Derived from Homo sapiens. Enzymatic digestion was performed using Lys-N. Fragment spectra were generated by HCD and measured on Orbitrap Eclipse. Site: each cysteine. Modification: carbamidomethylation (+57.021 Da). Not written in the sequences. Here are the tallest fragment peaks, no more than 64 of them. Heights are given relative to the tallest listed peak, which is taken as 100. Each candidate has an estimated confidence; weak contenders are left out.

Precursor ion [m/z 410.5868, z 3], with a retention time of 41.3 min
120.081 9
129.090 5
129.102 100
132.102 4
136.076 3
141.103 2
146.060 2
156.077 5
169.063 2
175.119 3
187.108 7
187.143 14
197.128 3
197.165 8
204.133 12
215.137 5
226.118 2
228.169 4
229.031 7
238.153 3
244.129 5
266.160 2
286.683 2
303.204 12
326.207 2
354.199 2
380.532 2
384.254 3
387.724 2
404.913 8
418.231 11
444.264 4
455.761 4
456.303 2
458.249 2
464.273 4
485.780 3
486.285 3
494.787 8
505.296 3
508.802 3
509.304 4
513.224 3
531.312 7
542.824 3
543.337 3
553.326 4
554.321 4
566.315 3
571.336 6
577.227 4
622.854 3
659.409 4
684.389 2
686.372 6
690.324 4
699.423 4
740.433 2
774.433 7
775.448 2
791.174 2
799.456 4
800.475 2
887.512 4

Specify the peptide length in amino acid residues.
Residue count: 11.

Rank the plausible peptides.
KLTLDKLDVKG
Chance of being right: 99%

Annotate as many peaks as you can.
204.133: y2, 303.204: y3, 418.231: y4, 404.913: precursor-NH3 3+, 494.787: y9 2+, 774.433: y7, 187.108: y2-NH3, 531.312: y5, 571.336: b5, 455.761: b8-NH3 2+, 444.264: y8 2+, 554.321: b5-NH3, 887.512: y8, 659.409: y6, 464.273: b8 2+, 553.326: b5-H2O, 486.285: y9-H2O 2+ iso1, 542.824: y10-NH3 2+, 485.780: y9-H2O 2+, 505.296: b9-NH3 2+, 326.207: b3-NH3, 266.160: y5 2+, 387.724: y7 2+